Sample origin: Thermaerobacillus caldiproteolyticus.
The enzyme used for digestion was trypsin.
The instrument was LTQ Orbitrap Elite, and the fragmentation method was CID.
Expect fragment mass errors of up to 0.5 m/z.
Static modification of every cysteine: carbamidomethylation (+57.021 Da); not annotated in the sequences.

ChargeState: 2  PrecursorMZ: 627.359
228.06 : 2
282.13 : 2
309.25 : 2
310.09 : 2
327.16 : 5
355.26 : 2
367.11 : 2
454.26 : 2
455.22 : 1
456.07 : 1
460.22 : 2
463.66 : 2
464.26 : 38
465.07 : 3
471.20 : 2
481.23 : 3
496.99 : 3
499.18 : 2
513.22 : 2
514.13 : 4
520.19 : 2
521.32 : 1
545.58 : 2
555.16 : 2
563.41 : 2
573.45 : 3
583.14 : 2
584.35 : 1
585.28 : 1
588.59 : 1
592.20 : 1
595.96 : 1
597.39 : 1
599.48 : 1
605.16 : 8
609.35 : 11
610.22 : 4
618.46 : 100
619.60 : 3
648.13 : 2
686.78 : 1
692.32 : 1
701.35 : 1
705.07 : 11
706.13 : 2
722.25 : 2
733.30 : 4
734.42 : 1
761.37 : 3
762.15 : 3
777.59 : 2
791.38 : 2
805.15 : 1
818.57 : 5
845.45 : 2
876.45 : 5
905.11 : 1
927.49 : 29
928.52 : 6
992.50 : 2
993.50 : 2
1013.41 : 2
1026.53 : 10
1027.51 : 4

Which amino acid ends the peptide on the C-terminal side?
It is lysine (K).

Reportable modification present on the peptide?
None.

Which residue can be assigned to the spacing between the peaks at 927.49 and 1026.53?
Observed 99.04, residue mass 99.07, matched to valine (V).

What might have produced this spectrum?
QVVPEQIAIEK
Probability correct: 0.99
Other contenders: none found

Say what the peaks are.
b3-H2O 309.25
b3-NH3 310.09
b3 327.16
y4 460.22
y8^2 464.26
y5 573.45
parent-H2O^2 618.46
y8 927.49
y8 13C 928.52
y9 1026.53
y9 13C 1027.51

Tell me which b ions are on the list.
b3.